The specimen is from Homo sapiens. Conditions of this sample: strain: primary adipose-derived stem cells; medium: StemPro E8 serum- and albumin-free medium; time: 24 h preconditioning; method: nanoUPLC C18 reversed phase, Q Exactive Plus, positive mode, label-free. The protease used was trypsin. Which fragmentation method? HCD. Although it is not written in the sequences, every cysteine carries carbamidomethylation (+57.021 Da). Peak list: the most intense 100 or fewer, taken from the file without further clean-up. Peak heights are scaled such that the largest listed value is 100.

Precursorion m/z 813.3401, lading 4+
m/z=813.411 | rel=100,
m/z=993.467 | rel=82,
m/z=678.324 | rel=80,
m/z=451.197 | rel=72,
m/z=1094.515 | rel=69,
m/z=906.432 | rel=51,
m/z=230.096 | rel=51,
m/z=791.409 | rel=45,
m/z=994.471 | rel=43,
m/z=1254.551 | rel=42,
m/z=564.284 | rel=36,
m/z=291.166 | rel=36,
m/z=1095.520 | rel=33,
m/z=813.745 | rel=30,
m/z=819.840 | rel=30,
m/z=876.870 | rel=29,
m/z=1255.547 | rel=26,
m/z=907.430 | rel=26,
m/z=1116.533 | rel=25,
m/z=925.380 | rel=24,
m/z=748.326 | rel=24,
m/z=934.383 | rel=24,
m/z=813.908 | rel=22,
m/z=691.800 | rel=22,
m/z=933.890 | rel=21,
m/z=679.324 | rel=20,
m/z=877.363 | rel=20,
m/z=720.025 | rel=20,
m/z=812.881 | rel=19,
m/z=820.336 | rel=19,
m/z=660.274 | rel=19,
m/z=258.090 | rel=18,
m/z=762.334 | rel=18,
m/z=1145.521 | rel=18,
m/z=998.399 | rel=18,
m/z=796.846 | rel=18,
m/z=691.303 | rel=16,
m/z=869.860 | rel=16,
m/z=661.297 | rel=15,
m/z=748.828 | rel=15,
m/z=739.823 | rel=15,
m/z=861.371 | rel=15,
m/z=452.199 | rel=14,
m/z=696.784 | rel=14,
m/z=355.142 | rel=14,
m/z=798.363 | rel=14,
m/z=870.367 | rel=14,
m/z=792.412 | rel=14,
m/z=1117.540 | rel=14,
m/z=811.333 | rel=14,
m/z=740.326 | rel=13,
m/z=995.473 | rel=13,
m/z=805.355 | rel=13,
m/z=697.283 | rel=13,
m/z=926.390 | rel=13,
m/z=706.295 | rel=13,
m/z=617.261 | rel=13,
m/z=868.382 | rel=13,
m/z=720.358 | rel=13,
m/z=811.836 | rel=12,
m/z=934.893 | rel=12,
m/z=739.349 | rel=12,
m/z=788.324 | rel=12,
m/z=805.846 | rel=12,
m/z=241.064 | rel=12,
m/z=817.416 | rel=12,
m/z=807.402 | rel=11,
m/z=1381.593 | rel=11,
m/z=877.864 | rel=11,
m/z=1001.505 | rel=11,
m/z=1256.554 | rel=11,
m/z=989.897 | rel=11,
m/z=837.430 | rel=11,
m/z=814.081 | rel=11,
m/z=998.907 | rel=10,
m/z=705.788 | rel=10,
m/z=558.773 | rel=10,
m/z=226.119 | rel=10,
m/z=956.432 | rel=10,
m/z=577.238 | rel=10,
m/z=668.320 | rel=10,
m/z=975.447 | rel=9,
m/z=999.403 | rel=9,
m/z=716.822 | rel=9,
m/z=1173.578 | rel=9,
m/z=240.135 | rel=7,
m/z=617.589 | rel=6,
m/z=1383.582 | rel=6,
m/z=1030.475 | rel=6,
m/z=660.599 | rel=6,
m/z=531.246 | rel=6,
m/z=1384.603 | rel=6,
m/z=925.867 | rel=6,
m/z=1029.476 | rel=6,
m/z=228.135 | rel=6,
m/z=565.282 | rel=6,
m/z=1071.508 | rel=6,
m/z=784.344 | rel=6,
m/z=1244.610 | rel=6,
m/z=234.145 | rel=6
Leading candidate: CPPGFTQHHTSCIDNNECTSDINLCGSK selected as M+1
Reliability: probable
Chemical formula: C130H201N41O49S4
Calculated monoisotopic mass: 3248.3380 Da
Backbone bonds with an ion: 19 of 27
Protein: Fibrillin-1 (FBN1, P35555)
Taxon: Homo sapiens
Order not fixed by the main ion series: C1-P2, G4-T6, H8-C12, S27-K28
Matched peaks: y2+ = 234.145, y3+ = 291.166, y4+ = 451.197, y5+ = 564.284, y6+ = 678.324, y7+ = 791.409, y8+ = 906.432, y9+ = 993.467, y10+ = 1094.515, y11+ = 1254.551, y12+ = 1383.582, b2+ = 258.090, b3+ = 355.142, b6+ = 660.274, b7+ = 788.324, b12++ = 705.788, b13++ = 762.334, b14++ = 819.840, b15++ = 876.870, b16++ = 933.890, b17++ = 998.399, y6-NH3+ = 661.297, y9-H2O+ = 975.447, b11-NH3++ = 617.261, b12-H2O++ = 696.784, b14-NH3++ = 811.333, b16-NH3++ = 925.380, b17-NH3++ = 989.897, a2+ = 230.096, IN internal = 228.135, y4+ 13C = 452.199, y6+ 13C = 679.324, b12-H2O++ 13C = 697.283, b12++ 13C = 706.295, y7+ 13C = 792.412, b14-NH3++ 13C = 811.836, b14++ 13C = 820.336, y8+ 13C = 907.430, y9+ 13C = 994.471, y9+ 13C2 = 995.473, b17++ 13C = 998.907, b17++ 13C2 = 999.403, y10+ 13C = 1095.520, y11+ 13C = 1255.547, y11+ 13C2 = 1256.554